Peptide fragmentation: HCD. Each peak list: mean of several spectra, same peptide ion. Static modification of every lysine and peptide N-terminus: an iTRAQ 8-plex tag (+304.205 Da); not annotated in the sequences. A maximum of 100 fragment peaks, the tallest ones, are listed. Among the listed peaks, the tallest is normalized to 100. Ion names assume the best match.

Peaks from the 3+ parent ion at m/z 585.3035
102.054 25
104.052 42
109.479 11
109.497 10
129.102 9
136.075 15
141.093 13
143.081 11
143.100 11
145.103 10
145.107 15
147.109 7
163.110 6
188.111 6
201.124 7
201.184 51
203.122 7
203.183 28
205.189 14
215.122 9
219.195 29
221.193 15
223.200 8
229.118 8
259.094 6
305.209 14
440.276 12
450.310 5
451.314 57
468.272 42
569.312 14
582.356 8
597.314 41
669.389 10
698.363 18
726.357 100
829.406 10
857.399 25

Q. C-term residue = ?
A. Lysine, written K.

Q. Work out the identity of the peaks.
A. 102.05 imm(E) | 104.05 imm(M) | 136.08 imm(Y) | 201.12 VE-CO internal | 229.12 VE internal | 259.09 EE internal | 305.21 intact tag | 440.28 a1 | 451.31 y1 | 468.27 b1 | 569.31 a2 | 582.36 y2 | 597.31 b2 | 669.39 y3 | 698.36 a3 | 726.36 b3 | 829.41 a4 | 857.40 b4

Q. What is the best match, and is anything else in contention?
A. YEEMVESMK (99%)

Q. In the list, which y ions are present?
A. y1, y2 and y3.

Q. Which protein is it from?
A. 14-3-3-like protein GF14 mu (GRF9, Q96299), residues 23 to 31.

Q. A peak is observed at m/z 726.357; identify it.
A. m/z 726.357: b3, the first 3 residues (YEE), charge 1+.

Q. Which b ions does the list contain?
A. b1, b2, b3 and b4.